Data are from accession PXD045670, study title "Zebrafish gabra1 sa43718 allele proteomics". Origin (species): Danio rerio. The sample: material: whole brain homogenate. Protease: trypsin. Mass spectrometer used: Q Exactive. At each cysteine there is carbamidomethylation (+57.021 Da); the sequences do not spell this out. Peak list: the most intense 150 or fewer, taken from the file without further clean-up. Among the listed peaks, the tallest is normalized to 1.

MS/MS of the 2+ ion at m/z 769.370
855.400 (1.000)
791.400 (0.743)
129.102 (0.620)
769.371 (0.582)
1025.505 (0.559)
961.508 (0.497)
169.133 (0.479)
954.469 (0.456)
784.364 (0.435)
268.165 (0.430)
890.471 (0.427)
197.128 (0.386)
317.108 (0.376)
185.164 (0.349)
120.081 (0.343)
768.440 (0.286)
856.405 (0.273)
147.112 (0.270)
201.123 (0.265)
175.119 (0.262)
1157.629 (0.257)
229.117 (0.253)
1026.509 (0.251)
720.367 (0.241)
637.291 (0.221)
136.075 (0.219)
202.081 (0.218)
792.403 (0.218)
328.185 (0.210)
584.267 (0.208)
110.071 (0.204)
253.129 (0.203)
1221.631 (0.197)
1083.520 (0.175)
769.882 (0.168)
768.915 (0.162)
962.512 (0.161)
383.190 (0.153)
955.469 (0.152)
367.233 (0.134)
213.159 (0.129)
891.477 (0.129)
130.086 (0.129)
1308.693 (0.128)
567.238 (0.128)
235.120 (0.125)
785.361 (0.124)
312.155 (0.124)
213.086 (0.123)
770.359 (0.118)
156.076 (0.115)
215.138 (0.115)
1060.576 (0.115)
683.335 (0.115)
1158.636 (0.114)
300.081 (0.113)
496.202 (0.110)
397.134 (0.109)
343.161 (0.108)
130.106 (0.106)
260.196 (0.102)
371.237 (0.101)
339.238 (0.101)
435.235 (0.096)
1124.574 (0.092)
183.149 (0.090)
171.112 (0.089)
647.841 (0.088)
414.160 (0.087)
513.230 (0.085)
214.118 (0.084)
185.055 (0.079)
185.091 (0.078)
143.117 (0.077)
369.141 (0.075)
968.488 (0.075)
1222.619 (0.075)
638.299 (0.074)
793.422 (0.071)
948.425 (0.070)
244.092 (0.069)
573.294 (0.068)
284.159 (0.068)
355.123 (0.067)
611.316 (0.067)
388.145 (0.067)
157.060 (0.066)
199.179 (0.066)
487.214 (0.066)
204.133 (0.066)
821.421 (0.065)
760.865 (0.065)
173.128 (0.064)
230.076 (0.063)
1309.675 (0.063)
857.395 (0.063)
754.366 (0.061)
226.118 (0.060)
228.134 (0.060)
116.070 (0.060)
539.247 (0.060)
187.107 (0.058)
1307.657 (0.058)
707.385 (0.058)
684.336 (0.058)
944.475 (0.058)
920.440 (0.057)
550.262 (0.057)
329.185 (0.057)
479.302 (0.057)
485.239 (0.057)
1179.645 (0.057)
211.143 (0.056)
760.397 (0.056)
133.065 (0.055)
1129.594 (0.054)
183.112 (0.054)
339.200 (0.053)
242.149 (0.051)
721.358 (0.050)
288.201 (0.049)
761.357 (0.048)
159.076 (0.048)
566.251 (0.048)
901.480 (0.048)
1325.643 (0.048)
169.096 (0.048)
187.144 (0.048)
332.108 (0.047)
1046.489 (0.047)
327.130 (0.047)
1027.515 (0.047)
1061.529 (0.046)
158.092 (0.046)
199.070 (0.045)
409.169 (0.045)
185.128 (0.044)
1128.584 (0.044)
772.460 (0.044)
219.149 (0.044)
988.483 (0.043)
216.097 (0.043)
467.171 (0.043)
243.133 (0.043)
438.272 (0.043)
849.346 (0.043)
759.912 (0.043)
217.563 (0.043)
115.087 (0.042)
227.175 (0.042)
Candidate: SNDPVAVAFSDM[+15.9949]LR - 0.99
Mods: oxidation on M12; Species: Danio rerio; Order taken from the database: S1-N2
Labelled peaks: 175.12 is y1; 288.20 is y2; 435.24 is y3; 550.26 is y4; 637.29 is y5; 784.36 is y6; 855.40 is y7; 954.47 is y8; 1025.51 is y9; 1124.57 is y10; 1221.63 is y11; 611.32 is y11²⁺; 202.08 is b2; 317.11 is b3; 414.16 is b4; 513.23 is b5; 584.27 is b6; 683.34 is b7; 754.37 is b8; 158.09 is y1-NH3; 371.24 is y3-CH4SO; 573.29 is y5-CH4SO; 720.37 is y6-CH4SO; 791.40 is y7-CH4SO; 890.47 is y8-CH4SO; 961.51 is y9-CH4SO; 1060.58 is y10-CH4SO; 1157.63 is y11-CH4SO; 185.06 is b2-NH3; 300.08 is b3-NH3; 397.13 is b4-NH3; 496.20 is b5-NH3; 566.25 is b6-H2O; 567.24 is b6-NH3; 769.37 is prec²⁺; 242.15 is AVA internal; 268.17 is PVA internal; 312.16 is DPV internal; 327.13 is NDP internal; 367.23 is PVAV internal; 383.19 is DPVA internal; 438.27 is PVAVA internal; 120.08 is imm F; 638.30 is y5 13C; 684.34 is b7 13C; 785.36 is y6 13C; 792.40 is y7-CH4SO 13C; 856.41 is y7 13C; 891.48 is y8-CH4SO 13C; 955.47 is y8 13C; 962.51 is y9-CH4SO 13C; 1026.51 is y9 13C; 1027.52 is y9 13C2; 1158.64 is y11-CH4SO 13C
Another precursor seems to contribute: VNELDFNAQFVSR (2+), giving 214.12 is b2; 343.16 is b3; 707.39 is y6; 821.42 is y7; 968.49 is y8; 1083.52 is y9; 1325.64 is y11